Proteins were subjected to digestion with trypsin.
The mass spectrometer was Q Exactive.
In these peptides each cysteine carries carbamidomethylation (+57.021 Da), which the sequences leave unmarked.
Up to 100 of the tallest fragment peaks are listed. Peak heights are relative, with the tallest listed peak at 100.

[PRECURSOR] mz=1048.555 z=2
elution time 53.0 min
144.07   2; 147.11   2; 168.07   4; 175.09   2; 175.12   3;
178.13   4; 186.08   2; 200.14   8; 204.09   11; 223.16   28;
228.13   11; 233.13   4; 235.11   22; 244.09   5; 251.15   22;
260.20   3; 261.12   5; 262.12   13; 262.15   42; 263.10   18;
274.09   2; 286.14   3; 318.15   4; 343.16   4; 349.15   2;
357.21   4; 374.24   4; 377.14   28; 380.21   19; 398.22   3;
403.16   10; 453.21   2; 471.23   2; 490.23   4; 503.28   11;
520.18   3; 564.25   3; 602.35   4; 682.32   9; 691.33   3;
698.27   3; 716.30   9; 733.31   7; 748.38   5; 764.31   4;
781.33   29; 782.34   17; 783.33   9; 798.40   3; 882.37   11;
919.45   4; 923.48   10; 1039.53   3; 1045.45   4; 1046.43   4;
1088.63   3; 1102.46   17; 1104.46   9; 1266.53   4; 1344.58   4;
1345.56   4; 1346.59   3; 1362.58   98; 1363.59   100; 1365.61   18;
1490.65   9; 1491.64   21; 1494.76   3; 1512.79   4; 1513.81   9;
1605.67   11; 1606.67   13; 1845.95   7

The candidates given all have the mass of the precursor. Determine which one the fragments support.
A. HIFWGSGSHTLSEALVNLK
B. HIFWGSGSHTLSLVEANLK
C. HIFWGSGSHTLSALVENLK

C
For the b and y ions, the match counts are 8 for A, 8 for B and 12 for C.

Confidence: very high
Marked peaks:
147.11  y1
223.16  a2
251.15  b2
260.20  y2
357.21  y3-NH3
374.24  y3
380.21  b3-H2O
398.22  b3
503.28  y4
602.35  y5
682.32  b13-H2O 2+
691.33  b13 2+
748.38  y15-NH3 2+
923.48  y17 2+
1039.53  precursor-H2O 2+
1494.76  b14
1512.79  y15
1845.95  y17